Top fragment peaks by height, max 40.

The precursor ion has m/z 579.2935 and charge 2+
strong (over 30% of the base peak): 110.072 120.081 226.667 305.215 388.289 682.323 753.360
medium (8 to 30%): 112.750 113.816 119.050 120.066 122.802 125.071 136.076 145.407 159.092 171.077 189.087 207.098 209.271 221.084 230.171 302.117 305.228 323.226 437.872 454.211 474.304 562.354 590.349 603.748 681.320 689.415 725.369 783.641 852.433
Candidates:
1. [+304.2071]-C[+45.9877]LDAVVST [confident]
PTMs: a TMTpro tag on the N-terminus and methylthio (MMTS) blocking on C1
Calculated mass: 1156.5793 Da
Share of listed intensity explained: 39%
Source protein: Cullin-associated NEDD8-dissociated protein 1 (CAND1, Q86VP6)
Protein's organism: Homo sapiens
Cleavage: one end was not made by the enzyme
Assignments:
m/z 120.066: y1
m/z 207.098: y2
m/z 454.211: b1
m/z 682.323: b3
m/z 753.360: b4
m/z 852.433: b5
m/z 189.087: y2-H2O
m/z 725.369: a4
m/z 305.215: cleaved tag

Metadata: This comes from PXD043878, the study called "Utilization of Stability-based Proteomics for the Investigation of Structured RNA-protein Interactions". The sample material stems from Homo sapiens. The sample: strain: LNCaP; material: nuclear lysate. The sample was digested using trypsin. Peptides were fragmented with HCD and the spectra were recorded on Orbitrap Exploris 480.